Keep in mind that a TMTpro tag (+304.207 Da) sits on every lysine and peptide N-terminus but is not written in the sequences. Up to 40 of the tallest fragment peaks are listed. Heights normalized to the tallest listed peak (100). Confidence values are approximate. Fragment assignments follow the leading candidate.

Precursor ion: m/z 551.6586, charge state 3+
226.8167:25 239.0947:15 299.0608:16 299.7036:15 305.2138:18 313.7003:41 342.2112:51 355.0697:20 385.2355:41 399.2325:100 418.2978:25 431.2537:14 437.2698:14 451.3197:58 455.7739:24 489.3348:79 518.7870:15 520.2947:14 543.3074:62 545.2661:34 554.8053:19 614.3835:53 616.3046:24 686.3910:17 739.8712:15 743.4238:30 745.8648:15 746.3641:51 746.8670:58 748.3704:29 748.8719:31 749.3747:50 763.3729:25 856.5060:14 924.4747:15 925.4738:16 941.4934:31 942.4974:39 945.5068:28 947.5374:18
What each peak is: 451.3197: y1 +K, 614.3835: y2 +Y, 743.4238: y3 +E, 856.5060: y4 +L, 418.2978: b1 +L, 489.3348: b2 +A, 313.7003: b3²⁺ +H, 342.2112: b4²⁺ +G, 399.2325: b5²⁺ +N, 455.7739: b6²⁺ +L, 520.2947: b7²⁺ +E, 305.2138: whole tag
First choice: LAHGNLEYK
Reliability: 99%
Other candidates: none in contention
Monoisotopic mass: 1651.9543 Da
Error: -0.2 ppm
Bond coverage: 8 of 8
Neutral mass: 1651.954 Da
Termini: one end was not made by the enzyme

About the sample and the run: Proteins were digested with trypsin. The instrument was Orbitrap Fusion Lumos.